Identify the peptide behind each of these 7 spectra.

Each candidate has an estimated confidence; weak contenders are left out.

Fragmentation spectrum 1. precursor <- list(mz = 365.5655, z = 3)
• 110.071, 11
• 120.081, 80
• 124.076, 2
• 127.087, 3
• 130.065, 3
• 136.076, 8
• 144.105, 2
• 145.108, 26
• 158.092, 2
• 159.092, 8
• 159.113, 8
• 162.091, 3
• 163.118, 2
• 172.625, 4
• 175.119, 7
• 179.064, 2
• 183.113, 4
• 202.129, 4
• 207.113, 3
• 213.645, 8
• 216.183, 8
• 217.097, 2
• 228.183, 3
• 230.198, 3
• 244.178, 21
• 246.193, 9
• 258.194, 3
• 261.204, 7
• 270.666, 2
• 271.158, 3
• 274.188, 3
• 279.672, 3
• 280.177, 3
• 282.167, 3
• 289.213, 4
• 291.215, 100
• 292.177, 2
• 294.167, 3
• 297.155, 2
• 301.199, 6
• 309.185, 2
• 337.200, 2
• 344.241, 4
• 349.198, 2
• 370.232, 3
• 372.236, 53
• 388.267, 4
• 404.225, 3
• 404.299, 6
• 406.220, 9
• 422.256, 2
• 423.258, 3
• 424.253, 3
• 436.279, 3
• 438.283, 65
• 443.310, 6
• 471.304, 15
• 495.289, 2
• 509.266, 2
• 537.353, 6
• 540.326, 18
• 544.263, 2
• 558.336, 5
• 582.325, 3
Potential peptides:
#1 (+144.10)-VQVSVFK(+144.10) | 99%
Elemental formula: C46[13C]6H87N11[15N]2O12 | Precursor error: +0.7 ppm | Protein match: Argininosuccinate synthase (Ass1, P16460) | Position in protein: 349-355 | Taxon: Mus musculus
Fragment ions:
• 110.071, 11 none
• 120.081, 80 F immonium
• 124.076, 2 none
• 127.087, 3 none
• 130.065, 3 none
• 136.076, 8 none
• 144.105, 2 none
• 145.108, 26 tag ion
• 158.092, 2 none
• 159.092, 8 none
• 159.113, 8 none
• 162.091, 3 none
• 163.118, 2 none
• 172.625, 4 none
• 175.119, 7 none
• 179.064, 2 none
• 183.113, 4 none
• 202.129, 4 none
• 207.113, 3 none
• 213.645, 8 none
• 216.183, 8 a1
• 217.097, 2 none
• 228.183, 3 none
• 230.198, 3 none
• 244.178, 21 b1
• 246.193, 9 none
• 258.194, 3 none
• 261.204, 7 none
• 270.666, 2 none
• 271.158, 3 none
• 274.188, 3 y1-NH3
• 279.672, 3 none
• 280.177, 3 none
• 282.167, 3 none
• 289.213, 4 none
• 291.215, 100 y1
• 292.177, 2 none
• 294.167, 3 none
• 297.155, 2 none
• 301.199, 6 none
• 309.185, 2 none
• 337.200, 2 none
• 344.241, 4 a2
• 349.198, 2 none
• 370.232, 3 none
• 372.236, 53 b2
• 388.267, 4 none
• 404.225, 3 none
• 404.299, 6 none
• 406.220, 9 none
• 422.256, 2 none
• 423.258, 3 none
• 424.253, 3 none
• 436.279, 3 none
• 438.283, 65 y2
• 443.310, 6 a3
• 471.304, 15 b3
• 495.289, 2 none
• 509.266, 2 none
• 537.353, 6 y3
• 540.326, 18 b4-H2O
• 544.263, 2 none
• 558.336, 5 b4
• 582.325, 3 none

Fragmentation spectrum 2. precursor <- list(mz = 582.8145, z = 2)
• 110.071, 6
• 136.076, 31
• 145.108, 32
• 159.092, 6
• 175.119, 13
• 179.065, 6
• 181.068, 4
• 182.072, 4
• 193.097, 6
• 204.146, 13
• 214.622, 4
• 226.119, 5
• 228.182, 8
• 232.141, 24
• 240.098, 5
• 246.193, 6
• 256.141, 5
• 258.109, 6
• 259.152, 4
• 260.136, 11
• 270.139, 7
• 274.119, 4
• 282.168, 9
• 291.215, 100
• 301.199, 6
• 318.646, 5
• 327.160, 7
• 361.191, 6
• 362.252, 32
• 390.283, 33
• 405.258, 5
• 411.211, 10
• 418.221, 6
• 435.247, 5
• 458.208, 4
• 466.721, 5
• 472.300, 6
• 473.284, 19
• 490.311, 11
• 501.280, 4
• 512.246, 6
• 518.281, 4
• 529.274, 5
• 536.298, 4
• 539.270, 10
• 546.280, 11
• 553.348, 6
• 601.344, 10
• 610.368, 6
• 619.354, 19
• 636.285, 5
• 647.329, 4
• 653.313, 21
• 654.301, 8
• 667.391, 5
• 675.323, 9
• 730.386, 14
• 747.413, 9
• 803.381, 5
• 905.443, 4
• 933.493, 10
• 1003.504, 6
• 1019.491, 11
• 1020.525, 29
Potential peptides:
#1 (+144.10)-SWQEQAK(+144.10) | 99%
Elemental formula: C46[13C]6H81N13[15N]2O15 | Precursor error: -2.9 ppm | Protein match: A disintegrin and metallopeptidase domain 6 (Adam6a, B2RSY5) | Position in protein: 746-752 | Taxon: Mus musculus
Fragment ions:
• 110.071, 6 none
• 136.076, 31 none
• 145.108, 32 tag ion
• 159.092, 6 W immonium
• 175.119, 13 none
• 179.065, 6 none
• 181.068, 4 none
• 182.072, 4 none
• 193.097, 6 none
• 204.146, 13 a1
• 214.622, 4 none
• 226.119, 5 none
• 228.182, 8 none
• 232.141, 24 b1
• 240.098, 5 internal-QE-H2O
• 246.193, 6 none
• 256.141, 5 none
• 258.109, 6 internal-QE
• 259.152, 4 none
• 260.136, 11 none
• 270.139, 7 none
• 274.119, 4 none
• 282.168, 9 none
• 291.215, 100 y1
• 301.199, 6 none
• 318.646, 5 none
• 327.160, 7 none
• 361.191, 6 none
• 362.252, 32 y2
• 390.283, 33 none
• 405.258, 5 none
• 411.211, 10 none
• 418.221, 6 b2
• 435.247, 5 none
• 458.208, 4 none
• 466.721, 5 none
• 472.300, 6 y3-H2O
• 473.284, 19 y3-NH3
• 490.311, 11 y3
• 501.280, 4 none
• 512.246, 6 none
• 518.281, 4 a3
• 529.274, 5 none
• 536.298, 4 none
• 539.270, 10 none
• 546.280, 11 b3
• 553.348, 6 none
• 601.344, 10 y4-H2O
• 610.368, 6 none
• 619.354, 19 y4
• 636.285, 5 none
• 647.329, 4 a4
• 653.313, 21 none
• 654.301, 8 none
• 667.391, 5 none
• 675.323, 9 b4
• 730.386, 14 y5-NH3
• 747.413, 9 y5
• 803.381, 5 b5
• 905.443, 4 none
• 933.493, 10 y6
• 1003.504, 6 none
• 1019.491, 11 none
• 1020.525, 29 none

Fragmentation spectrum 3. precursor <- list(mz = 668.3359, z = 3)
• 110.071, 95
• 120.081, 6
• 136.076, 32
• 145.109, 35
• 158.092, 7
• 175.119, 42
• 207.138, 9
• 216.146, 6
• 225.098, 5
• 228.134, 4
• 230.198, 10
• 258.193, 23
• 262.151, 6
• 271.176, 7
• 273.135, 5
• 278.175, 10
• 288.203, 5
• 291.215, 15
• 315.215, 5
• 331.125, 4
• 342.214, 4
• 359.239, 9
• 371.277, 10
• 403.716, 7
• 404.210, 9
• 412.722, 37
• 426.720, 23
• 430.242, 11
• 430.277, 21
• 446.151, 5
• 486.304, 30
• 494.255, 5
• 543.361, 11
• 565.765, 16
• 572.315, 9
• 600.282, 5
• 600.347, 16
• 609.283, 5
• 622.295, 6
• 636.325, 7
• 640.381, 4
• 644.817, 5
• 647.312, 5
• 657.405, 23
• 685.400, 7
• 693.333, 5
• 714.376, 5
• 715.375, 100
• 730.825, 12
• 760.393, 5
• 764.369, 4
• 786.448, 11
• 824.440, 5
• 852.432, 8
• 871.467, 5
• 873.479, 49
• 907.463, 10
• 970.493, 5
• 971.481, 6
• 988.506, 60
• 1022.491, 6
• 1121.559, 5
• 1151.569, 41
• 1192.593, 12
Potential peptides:
#1 (+144.10)-LIDNDHYDSENIAAIR | 99%
Elemental formula: C83[13C]3H135N24[15N]O30 | Precursor error: -0.9 ppm | Protein match: Spectrin alpha chain, erythrocytic 1 (Spta1, P08032) | Position in protein: 540-555 | Taxon: Mus musculus
Fragment ions:
• 110.071, 95 H immonium
• 120.081, 6 none
• 136.076, 32 Y immonium
• 145.109, 35 tag ion
• 158.092, 7 y1-NH3
• 175.119, 42 y1
• 207.138, 9 none
• 216.146, 6 none
• 225.098, 5 none
• 228.134, 4 internal-NI
• 230.198, 10 a1
• 258.193, 23 b1
• 262.151, 6 none
• 271.176, 7 y2-NH3
• 273.135, 5 none
• 278.175, 10 none
• 288.203, 5 y2
• 291.215, 15 none
• 315.215, 5 none
• 331.125, 4 internal-SEN
• 342.214, 4 y3-NH3
• 359.239, 9 y3
• 371.277, 10 b2
• 403.716, 7 none
• 404.210, 9 none
• 412.722, 37 none
• 426.720, 23 b6(2+)
• 430.242, 11 none
• 430.277, 21 y4
• 446.151, 5 internal-DSEN
• 486.304, 30 b3
• 494.255, 5 none
• 543.361, 11 y5
• 565.765, 16 b8(2+)
• 572.315, 9 none
• 600.282, 5 b9-H2O(2+)
• 600.347, 16 b4
• 609.283, 5 b9(2+)
• 622.295, 6 none
• 636.325, 7 none
• 640.381, 4 y6-NH3
• 644.817, 5 y11(2+)
• 647.312, 5 none
• 657.405, 23 y6
• 685.400, 7 none
• 693.333, 5 none
• 714.376, 5 none
• 715.375, 100 b5
• 730.825, 12 b11(2+)
• 760.393, 5 none
• 764.369, 4 none
• 786.448, 11 y7
• 824.440, 5 a6
• 852.432, 8 b6
• 871.467, 5 none
• 873.479, 49 y8
• 907.463, 10 none
• 970.493, 5 y9-H2O
• 971.481, 6 y9-NH3
• 988.506, 60 y9
• 1022.491, 6 none
• 1121.559, 5 none
• 1151.569, 41 y10
• 1192.593, 12 none

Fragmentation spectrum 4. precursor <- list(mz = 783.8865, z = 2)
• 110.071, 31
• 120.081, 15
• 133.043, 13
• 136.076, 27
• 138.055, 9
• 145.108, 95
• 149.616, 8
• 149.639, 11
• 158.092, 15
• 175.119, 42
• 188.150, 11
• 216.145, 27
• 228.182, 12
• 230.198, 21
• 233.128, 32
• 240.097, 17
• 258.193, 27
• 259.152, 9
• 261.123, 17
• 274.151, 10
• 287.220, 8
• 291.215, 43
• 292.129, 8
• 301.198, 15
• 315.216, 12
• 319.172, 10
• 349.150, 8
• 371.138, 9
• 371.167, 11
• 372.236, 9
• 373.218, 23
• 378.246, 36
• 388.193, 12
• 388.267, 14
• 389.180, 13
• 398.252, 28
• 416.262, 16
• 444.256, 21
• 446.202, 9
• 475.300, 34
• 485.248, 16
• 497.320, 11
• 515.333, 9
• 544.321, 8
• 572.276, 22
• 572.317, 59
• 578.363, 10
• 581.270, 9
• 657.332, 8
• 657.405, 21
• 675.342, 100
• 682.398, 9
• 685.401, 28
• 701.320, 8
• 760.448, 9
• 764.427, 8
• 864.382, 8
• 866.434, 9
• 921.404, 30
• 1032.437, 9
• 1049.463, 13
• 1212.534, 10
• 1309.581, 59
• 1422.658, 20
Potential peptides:
#1 (+144.10)-AVTVMMDPSSTQR | 99%
Elemental formula: C61[13C]3H111N18[15N]O22S2 | Precursor error: -5.0 ppm | Protein match: Exportin-5 (Xpo5, Q924C1) | Position in protein: 16-28 | Taxon: Mus musculus
Fragment ions:
• 110.071, 31 none
• 120.081, 15 none
• 133.043, 13 none
• 136.076, 27 none
• 138.055, 9 none
• 145.108, 95 tag ion
• 149.616, 8 none
• 149.639, 11 none
• 158.092, 15 y1-NH3
• 175.119, 42 y1
• 188.150, 11 a1
• 216.145, 27 b1
• 228.182, 12 none
• 230.198, 21 none
• 233.128, 32 none
• 240.097, 17 none
• 258.193, 27 none
• 259.152, 9 none
• 261.123, 17 none
• 274.151, 10 none
• 287.220, 8 a2
• 291.215, 43 none
• 292.129, 8 none
• 301.198, 15 none
• 315.216, 12 b2
• 319.172, 10 none
• 349.150, 8 none
• 371.138, 9 none
• 371.167, 11 none
• 372.236, 9 none
• 373.218, 23 none
• 378.246, 36 none
• 388.193, 12 none
• 388.267, 14 a3
• 389.180, 13 none
• 398.252, 28 b3-H2O
• 416.262, 16 b3
• 444.256, 21 none
• 446.202, 9 none
• 475.300, 34 none
• 485.248, 16 none
• 497.320, 11 b4-H2O
• 515.333, 9 b4
• 544.321, 8 none
• 572.276, 22 none
• 572.317, 59 none
• 578.363, 10 none
• 581.270, 9 none
• 657.332, 8 y6-H2O
• 657.405, 21 none
• 675.342, 100 y6
• 682.398, 9 none
• 685.401, 28 none
• 701.320, 8 none
• 760.448, 9 none
• 764.427, 8 none
• 864.382, 8 none
• 866.434, 9 none
• 921.404, 30 y8
• 1032.437, 9 none
• 1049.463, 13 none
• 1212.534, 10 none
• 1309.581, 59 none
• 1422.658, 20 none

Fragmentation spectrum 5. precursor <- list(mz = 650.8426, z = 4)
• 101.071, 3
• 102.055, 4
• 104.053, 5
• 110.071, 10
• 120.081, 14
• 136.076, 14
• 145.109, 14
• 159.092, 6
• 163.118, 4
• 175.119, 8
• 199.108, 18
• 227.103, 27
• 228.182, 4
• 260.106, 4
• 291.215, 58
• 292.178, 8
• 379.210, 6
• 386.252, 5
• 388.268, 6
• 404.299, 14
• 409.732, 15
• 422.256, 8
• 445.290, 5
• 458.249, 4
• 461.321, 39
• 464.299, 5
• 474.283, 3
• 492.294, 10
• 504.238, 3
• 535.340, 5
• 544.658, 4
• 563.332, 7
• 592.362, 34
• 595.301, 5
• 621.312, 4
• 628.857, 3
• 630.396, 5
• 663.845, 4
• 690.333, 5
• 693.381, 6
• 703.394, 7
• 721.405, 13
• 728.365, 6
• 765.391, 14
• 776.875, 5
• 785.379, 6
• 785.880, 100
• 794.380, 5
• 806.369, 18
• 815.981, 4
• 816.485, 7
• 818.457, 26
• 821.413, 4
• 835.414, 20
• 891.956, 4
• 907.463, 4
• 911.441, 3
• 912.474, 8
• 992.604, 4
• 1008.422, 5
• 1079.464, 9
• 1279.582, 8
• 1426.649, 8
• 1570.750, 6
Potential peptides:
#1 (+144.10)-FSIASDYRLEEDVLPEMGIK(+144.10) | 99%
Elemental formula: C111[13C]6H186N26[15N]2O36S | Precursor error: -1.3 ppm | Protein match: Serine (or cysteine) peptidase inhibitor, clade A, member 3K (Serpina3k, A0A0R4J0I1) | Position in protein: 315-334 | Taxon: Mus musculus
Fragment ions:
• 101.071, 3 none
• 102.055, 4 E immonium
• 104.053, 5 M immonium
• 110.071, 10 none
• 120.081, 14 F immonium
• 136.076, 14 Y immonium
• 145.109, 14 tag ion
• 159.092, 6 none
• 163.118, 4 none
• 175.119, 8 none
• 199.108, 18 internal-PE-CO
• 227.103, 27 internal-PE
• 228.182, 4 none
• 260.106, 4 none
• 291.215, 58 y1
• 292.178, 8 b1
• 379.210, 6 b2
• 386.252, 5 none
• 388.268, 6 none
• 404.299, 14 y2
• 409.732, 15 y6(2+)
• 422.256, 8 none
• 445.290, 5 none
• 458.249, 4 none
• 461.321, 39 y3
• 464.299, 5 a3
• 474.283, 3 b3-H2O
• 492.294, 10 b3
• 504.238, 3 none
• 535.340, 5 a4
• 544.658, 4 none
• 563.332, 7 b4
• 592.362, 34 y4
• 595.301, 5 none
• 621.312, 4 none
• 628.857, 3 none
• 630.396, 5 none
• 663.845, 4 b10(2+)
• 690.333, 5 none
• 693.381, 6 none
• 703.394, 7 y5-H2O
• 721.405, 13 y5
• 728.365, 6 b11(2+)
• 765.391, 14 b6
• 776.875, 5 b12-H2O(2+)
• 785.379, 6 none
• 785.880, 100 b12(2+)
• 794.380, 5 none
• 806.369, 18 none
• 815.981, 4 none
• 816.485, 7 none
• 818.457, 26 y6
• 821.413, 4 none
• 835.414, 20 b13(2+)
• 891.956, 4 b14(2+)
• 907.463, 4 none
• 911.441, 3 none
• 912.474, 8 none
• 992.604, 4 none
• 1008.422, 5 none
• 1079.464, 9 none
• 1279.582, 8 none
• 1426.649, 8 none
• 1570.750, 6 b12

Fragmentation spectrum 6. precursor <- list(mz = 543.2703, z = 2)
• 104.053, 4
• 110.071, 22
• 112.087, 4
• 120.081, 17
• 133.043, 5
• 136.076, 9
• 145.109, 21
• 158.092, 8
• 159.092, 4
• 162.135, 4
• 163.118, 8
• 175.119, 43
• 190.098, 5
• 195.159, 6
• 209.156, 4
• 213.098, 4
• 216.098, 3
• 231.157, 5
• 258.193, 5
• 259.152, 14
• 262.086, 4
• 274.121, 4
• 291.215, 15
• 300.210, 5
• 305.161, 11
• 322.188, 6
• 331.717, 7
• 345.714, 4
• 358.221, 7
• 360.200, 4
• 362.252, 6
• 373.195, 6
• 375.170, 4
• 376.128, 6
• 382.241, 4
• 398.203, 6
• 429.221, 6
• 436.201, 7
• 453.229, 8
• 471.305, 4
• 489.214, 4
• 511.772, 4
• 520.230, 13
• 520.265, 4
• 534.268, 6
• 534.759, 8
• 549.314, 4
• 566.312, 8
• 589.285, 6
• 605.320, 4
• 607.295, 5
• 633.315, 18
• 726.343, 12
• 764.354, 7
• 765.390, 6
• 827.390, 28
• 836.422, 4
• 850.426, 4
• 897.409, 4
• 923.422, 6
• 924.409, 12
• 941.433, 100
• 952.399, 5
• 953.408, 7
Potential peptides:
#1 (+144.10)-NTC(+57.02)IMFR | 99%
Elemental formula: C43[13C]3H76N13[15N]O12S2 | Precursor error: -1.8 ppm | Protein match: A disintegrin and metallopeptidase domain 6B (Adam6b, Q6IMH7) | Position in protein: 369-375 | Taxon: Mus musculus
Fragment ions:
• 104.053, 4 M immonium
• 110.071, 22 none
• 112.087, 4 R-NH3 immonium
• 120.081, 17 F immonium
• 133.043, 5 C(cam) immonium
• 136.076, 9 none
• 145.109, 21 tag ion
• 158.092, 8 y1-NH3
• 159.092, 4 none
• 162.135, 4 none
• 163.118, 8 none
• 175.119, 43 y1
• 190.098, 5 none
• 195.159, 6 none
• 209.156, 4 none
• 213.098, 4 none
• 216.098, 3 none
• 231.157, 5 a1
• 258.193, 5 none
• 259.152, 14 b1
• 262.086, 4 none
• 274.121, 4 none
• 291.215, 15 none
• 300.210, 5 none
• 305.161, 11 y2-NH3
• 322.188, 6 y2
• 331.717, 7 none
• 345.714, 4 none
• 358.221, 7 none
• 360.200, 4 b2
• 362.252, 6 none
• 373.195, 6 none
• 375.170, 4 internal-TC(+57.02)I
• 376.128, 6 none
• 382.241, 4 none
• 398.203, 6 none
• 429.221, 6 none
• 436.201, 7 y3-NH3
• 453.229, 8 y3
• 471.305, 4 none
• 489.214, 4 none
• 511.772, 4 none
• 520.230, 13 b3
• 520.265, 4 none
• 534.268, 6 p-H2O(2+)
• 534.759, 8 p-NH3(2+)
• 549.314, 4 none
• 566.312, 8 y4
• 589.285, 6 none
• 605.320, 4 a4
• 607.295, 5 none
• 633.315, 18 b4
• 726.343, 12 y5
• 764.354, 7 b5
• 765.390, 6 none
• 827.390, 28 y6
• 836.422, 4 none
• 850.426, 4 none
• 897.409, 4 none
• 923.422, 6 none
• 924.409, 12 none
• 941.433, 100 none
• 952.399, 5 none
• 953.408, 7 none

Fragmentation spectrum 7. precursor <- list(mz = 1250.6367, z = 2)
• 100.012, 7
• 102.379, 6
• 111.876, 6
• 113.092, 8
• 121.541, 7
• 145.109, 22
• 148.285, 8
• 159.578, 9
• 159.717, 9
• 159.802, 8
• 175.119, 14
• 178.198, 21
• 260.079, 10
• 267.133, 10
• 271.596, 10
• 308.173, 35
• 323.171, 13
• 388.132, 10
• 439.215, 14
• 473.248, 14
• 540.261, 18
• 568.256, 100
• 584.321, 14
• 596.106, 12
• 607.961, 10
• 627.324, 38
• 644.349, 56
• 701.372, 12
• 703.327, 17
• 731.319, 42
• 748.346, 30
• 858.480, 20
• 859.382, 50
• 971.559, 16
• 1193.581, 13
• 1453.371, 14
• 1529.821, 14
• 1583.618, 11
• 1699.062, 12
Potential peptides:
#1 (+144.10)-YMEYQLTNENVILTPGPAFR | 90%
Elemental formula: C111[13C]3H174N27[15N]O33S | Precursor error: -0.1 ppm | Protein match: Cytosolic 5'-nucleotidase 1B (Nt5c1b, Q91YE9) | Position in protein: 296-315 | Taxon: Mus musculus
Fragment ions:
• 100.012, 7 none
• 102.379, 6 none
• 111.876, 6 none
• 113.092, 8 none
• 121.541, 7 none
• 145.109, 22 tag ion
• 148.285, 8 none
• 159.578, 9 none
• 159.717, 9 none
• 159.802, 8 none
• 175.119, 14 y1
• 178.198, 21 none
• 260.079, 10 none
• 267.133, 10 none
• 271.596, 10 none
• 308.173, 35 b1
• 323.171, 13 internal-PGPA
• 388.132, 10 none
• 439.215, 14 b2
• 473.248, 14 y4-NH3
• 540.261, 18 a3
• 568.256, 100 b3
• 584.321, 14 y11-NH3(2+)
• 596.106, 12 none
• 607.961, 10 none
• 627.324, 38 y6-NH3
• 644.349, 56 y6
• 701.372, 12 none
• 703.327, 17 a4
• 731.319, 42 b4
• 748.346, 30 none
• 858.480, 20 y8
• 859.382, 50 b5
• 971.559, 16 y9
• 1193.581, 13 none
• 1453.371, 14 none
• 1529.821, 14 none
• 1583.618, 11 none
• 1699.062, 12 none

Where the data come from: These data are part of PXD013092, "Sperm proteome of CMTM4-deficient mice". The specimen is from Mus musculus. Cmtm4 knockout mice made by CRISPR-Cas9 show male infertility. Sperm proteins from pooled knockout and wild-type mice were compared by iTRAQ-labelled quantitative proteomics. The proteins had been digested by trypsin. Which instrument? Q Exactive.